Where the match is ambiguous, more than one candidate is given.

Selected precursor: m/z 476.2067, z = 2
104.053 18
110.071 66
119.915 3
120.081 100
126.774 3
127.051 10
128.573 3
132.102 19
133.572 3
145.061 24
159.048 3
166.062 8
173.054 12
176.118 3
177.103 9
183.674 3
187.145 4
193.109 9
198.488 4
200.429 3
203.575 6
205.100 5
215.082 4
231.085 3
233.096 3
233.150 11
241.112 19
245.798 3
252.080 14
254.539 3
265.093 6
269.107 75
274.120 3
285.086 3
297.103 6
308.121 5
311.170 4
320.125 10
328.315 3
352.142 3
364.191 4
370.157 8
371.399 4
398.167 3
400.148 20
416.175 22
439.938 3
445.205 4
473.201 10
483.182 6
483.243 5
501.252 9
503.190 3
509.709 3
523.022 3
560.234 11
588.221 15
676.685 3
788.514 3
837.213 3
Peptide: DGFMHMTL - firm, 99%
Chemical formula: C41H62N10O12S2
Monoisotopic mass: 950.3990 Da
Error: -0.2 ppm
Backbone bonds with an ion: 6 of 7
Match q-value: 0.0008
Protein match: Aldehyde dehydrogenase family 3 member B1 (ALDH3B1, P43353)
Location: 390-397
Precursor neutral mass: 950.399 Da
Order not fixed by the main ion series: D1-G2
Matched peaks:
104.053	imm M
110.071	imm H
120.081	imm F
132.102	y(1)
145.061	a(2)
173.054	b(2)
205.100	internal MT-CO
233.096	internal MT
233.150	y(2)
241.112	internal MH-CO
269.107	internal MH
320.125	b(3)
352.142	internal HMT-H2O
364.191	y(3)
370.157	internal HMT
400.148	internal MHM
416.175	internal FMH
473.201	internal GFMH
483.243	y(4)-H2O
501.252	y(4)
560.234	a(5)
588.221	b(5)

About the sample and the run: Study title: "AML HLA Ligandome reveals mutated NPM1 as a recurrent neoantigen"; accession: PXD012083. Organism of origin: Homo sapiens. Conditions of this sample: material: peripheral blood mononuclear cells; clinical group: acute myeloid leukemia; extract: HLA-bound peptides (immunoprecipitation). No protease step here; the peptides were measured undigested. Fragmentation was carried out by HCD.